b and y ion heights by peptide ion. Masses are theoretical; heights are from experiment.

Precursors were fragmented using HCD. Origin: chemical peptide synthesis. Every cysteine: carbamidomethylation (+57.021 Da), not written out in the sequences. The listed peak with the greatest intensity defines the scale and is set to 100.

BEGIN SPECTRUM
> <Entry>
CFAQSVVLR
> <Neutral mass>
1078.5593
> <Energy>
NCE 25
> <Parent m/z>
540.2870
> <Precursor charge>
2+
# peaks
175.12 = 9 = y1+
288.20 = 11 = y2+
308.11 = 53 = b2+
351.22 = 2 = y6++
379.14 = 38 = b3+
386.74 = 1 = y7++
387.27 = 16 = y3+
460.27 = 3 = y8++
486.34 = 12 = y4+
507.20 = 9 = b4+
573.37 = 48 = y5+
594.23 = 2 = b5+
693.30 = 1 = b6+
701.43 = 43 = y6+
772.47 = 100 = y7+
792.37 = 1 = b7+
919.54 = 7 = y8+
END SPECTRUM

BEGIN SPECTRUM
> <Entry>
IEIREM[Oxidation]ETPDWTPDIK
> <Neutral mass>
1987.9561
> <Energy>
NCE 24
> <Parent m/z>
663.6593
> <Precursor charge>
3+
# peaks
147.11 = 4 = y1+
243.13 = 28 = b2+
260.20 = 22 = y2+
356.22 = 1 = b3+
380.21 = 1 = y6++
394.70 = 4 = b6++
459.22 = 16 = b7++
472.28 = 22 = y4+
486.25 = 97 = y8++
509.75 = 47 = b8++
512.32 = 2 = b4+
536.77 = 8 = y9++
558.27 = 1 = b9++
573.32 = 13 = y5+
615.79 = 5 = b10++
641.36 = 3 = b5+
708.83 = 3 = b11++
759.40 = 18 = y6+
788.40 = 4 = b6+
817.38 = 5 = y13++
873.92 = 33 = y14++
874.43 = 46 = y7+
917.44 = 17 = b7+
938.44 = 16 = y15++
971.48 = 100 = y8+
1018.49 = 45 = b8+
1072.53 = 3 = y9+
1230.57 = 4 = b10+
END SPECTRUM

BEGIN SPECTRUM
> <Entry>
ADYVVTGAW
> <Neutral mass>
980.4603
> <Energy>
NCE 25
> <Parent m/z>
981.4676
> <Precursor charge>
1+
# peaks
205.10 = 12 = y1+
276.13 = 9 = y2+
333.16 = 6 = y3+
350.13 = 52 = b3+
434.20 = 40 = y4+
449.20 = 100 = b4+
533.27 = 34 = y5+
548.27 = 58 = b5+
632.34 = 4 = y6+
649.32 = 34 = b6+
706.34 = 36 = b7+
777.38 = 88 = b8+
END SPECTRUM

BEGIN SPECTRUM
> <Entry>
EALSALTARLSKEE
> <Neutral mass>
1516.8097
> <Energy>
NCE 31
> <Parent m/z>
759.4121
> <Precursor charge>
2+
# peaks
201.09 = 100 = b2+
314.17 = 32 = b3+
401.20 = 17 = b4+
472.24 = 17 = b5+
602.83 = 25 = y11++
659.37 = 44 = y12++
685.89 = 10 = b13++
686.37 = 19 = b7+
694.89 = 28 = y13++
933.50 = 52 = y8+
1046.58 = 45 = y9+
1117.62 = 39 = y10+
1204.65 = 73 = y11+
1317.74 = 16 = y12+
END SPECTRUM

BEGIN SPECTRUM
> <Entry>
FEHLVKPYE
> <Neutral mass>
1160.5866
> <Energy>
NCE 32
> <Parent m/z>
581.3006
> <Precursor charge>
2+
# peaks
148.06 = 16 = y1+
277.12 = 6 = b2+
311.12 = 15 = y2+
408.18 = 74 = y3+
414.18 = 55 = b3+
426.24 = 6 = b7++
443.25 = 100 = y7++
507.77 = 20 = b8++
527.26 = 25 = b4+
536.27 = 22 = y4+
626.33 = 23 = b5+
635.34 = 28 = y5+
748.42 = 23 = y6+
754.42 = 5 = b6+
885.48 = 14 = y7+
1014.53 = 3 = y8+
END SPECTRUM

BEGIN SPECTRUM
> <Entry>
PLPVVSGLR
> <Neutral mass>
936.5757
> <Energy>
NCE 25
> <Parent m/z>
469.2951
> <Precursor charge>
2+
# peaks
211.14 = 30 = b2+
345.22 = 1 = y3+
364.23 = 100 = y7++
420.77 = 5 = y8++
432.26 = 4 = y4+
531.32 = 15 = y5+
630.39 = 5 = y6+
727.45 = 100 = y7+
840.53 = 2 = y8+
END SPECTRUM

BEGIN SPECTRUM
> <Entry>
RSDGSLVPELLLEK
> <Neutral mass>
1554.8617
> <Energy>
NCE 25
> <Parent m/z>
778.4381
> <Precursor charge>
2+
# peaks
147.11 = 28 = y1+
244.14 = 2 = b2+
276.16 = 35 = y2+
358.19 = 1 = b7++
359.17 = 36 = b3+
389.24 = 32 = y3+
471.24 = 5 = b9++
502.32 = 16 = y4+
503.22 = 2 = b5+
527.78 = 47 = b10++
584.32 = 38 = b11++
615.41 = 15 = y5+
616.30 = 5 = b6+
640.86 = 10 = b12++
705.39 = 5 = b13++
715.37 = 100 = b7+
841.50 = 56 = y7+
940.57 = 4 = y8+
941.47 = 30 = b9+
1053.66 = 1 = y9+
1054.55 = 34 = b10+
1167.64 = 47 = b11+
1197.71 = 19 = y11+
1280.72 = 33 = b12+
1399.77 = 2 = y13+
1409.76 = 30 = b13+
END SPECTRUM